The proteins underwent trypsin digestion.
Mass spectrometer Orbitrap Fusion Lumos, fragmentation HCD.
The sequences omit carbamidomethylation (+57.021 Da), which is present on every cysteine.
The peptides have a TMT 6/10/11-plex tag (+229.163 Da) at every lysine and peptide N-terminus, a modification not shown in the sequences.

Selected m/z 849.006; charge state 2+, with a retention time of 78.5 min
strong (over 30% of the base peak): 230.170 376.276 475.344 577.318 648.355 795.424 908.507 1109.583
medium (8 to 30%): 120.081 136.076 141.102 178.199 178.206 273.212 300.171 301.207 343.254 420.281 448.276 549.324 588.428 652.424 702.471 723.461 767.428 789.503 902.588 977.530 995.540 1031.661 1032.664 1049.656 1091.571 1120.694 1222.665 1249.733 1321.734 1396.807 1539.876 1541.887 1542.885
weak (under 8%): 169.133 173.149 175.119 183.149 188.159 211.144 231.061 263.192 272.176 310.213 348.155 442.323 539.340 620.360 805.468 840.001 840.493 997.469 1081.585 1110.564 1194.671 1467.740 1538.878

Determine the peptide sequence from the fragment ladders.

Precursor record: m/z 849.006 | charge 2+ | neutral mass 1695.997 Da.

y ladder, read from the C-terminal end, beginning with water plus a proton (19.018):
y1 376.276: +357.258 = K(+229.16)
y2 475.344: +99.068 = V
y3 588.428: +113.084 = L/I
y4 702.471: +114.043 = N
y5 789.503: +87.032 = S
y6 902.588: +113.085 = L/I
y7 1049.656: +147.068 = F
y8 1120.694: +71.038 = A
y9 1249.733: +129.039 = E
y10 1396.807: +147.074 = F
MH+ minus the last y ion: 300.20 = A with the terminal +229.16

With a proton (1.007) as the starting point, the b ladder from the N-terminus reads:
b1 301.207: +300.200 = A with the terminal +229.16
b2 448.276: +147.069 = F
b3 577.318: +129.042 = E
b4 648.355: +71.037 = A
b5 795.424: +147.069 = F
b6 908.507: +113.083 = L/I
b7 995.540: +87.033 = S
b8 1109.583: +114.043 = N
b9 1222.665: +113.082 = L/I
b10 1321.734: +99.069 = V
Going from the last b ion to the whole peptide (MH+ minus water): 357.26 = K(+229.16)

Peptide match AFEAFLSNIVK; calc. mass 1695.997 Da. The masses do not tell L from I, so that choice is not read from the ladders.

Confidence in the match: almost certain, 99%
Explained peaks: 376.276: y1, 475.344: y2, 588.428: y3, 702.471: y4, 789.503: y5, 902.588: y6, 1049.656: y7, 1120.694: y8, 1249.733: y9, 1396.807: y10, 301.207: b1, 448.276: b2, 577.318: b3, 648.355: b4, 795.424: b5, 908.507: b6, 995.540: b7, 1109.583: b8, 1222.665: b9, 1321.734: b10, 977.530: b7-H2O, 1091.571: b8-H2O, 273.212: a1, 420.281: a2, 549.324: a3, 620.360: a4, 767.428: a5, 1081.585: a8, 1194.671: a9, 840.001: precursor-H2O^2, 840.493: precursor-NH3^2, 348.155: int. FEA, 120.081: immonium F, 230.170: cleaved tag